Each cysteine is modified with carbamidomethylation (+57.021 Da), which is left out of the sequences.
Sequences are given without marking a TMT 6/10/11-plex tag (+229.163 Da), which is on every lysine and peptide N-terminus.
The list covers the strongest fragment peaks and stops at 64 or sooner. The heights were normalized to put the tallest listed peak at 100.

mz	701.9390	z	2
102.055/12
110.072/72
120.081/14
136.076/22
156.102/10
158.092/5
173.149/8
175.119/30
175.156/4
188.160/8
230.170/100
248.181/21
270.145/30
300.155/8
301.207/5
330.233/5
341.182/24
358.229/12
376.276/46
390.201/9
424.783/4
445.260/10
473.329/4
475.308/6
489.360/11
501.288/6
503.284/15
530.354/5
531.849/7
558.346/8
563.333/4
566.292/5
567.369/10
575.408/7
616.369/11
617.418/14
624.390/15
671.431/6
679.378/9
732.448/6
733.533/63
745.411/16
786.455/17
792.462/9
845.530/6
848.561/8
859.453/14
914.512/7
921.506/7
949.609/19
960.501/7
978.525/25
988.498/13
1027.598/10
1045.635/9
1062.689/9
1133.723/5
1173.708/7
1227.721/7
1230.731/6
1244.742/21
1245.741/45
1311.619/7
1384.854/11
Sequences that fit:
- QSIIDQIK [0.99]
Modified residues: only the fixed ones; Elemental formula: C57[13C]8H113N13[15N]2O18; Bonds covered: 7 of 7; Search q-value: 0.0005; Protein: Alkyl hydroperoxide reductase subunit F (ahpF, P66012); Protein positions: 104-111
Fragment annotation:
  230.170 intact tag
  376.276 y1
  786.455 b5
  617.418 y3
  358.229 b1
  489.360 y2
  1027.598 b7
  445.260 b2
  558.346 b3
  914.512 b6
  845.530 y5
  732.448 y4
  671.431 b4
  330.233 a1
  530.354 a3

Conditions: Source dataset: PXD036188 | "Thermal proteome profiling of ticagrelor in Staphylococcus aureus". The sample derives from Staphylococcus aureus. Cells or lysate treated with ticagrelor doses, heated across a temperature range; soluble protein collected, processed by modified SP3, trypsin-digested, TMT-labelled, analysed by shotgun LC-MS/MS on a Q Exactive Orbitrap. Conditions of this sample: tmt mix: ticagrelor doses and temperatures (2D thermal proteome profiling). Digestion protease: trypsin. MS instrument: Q Exactive.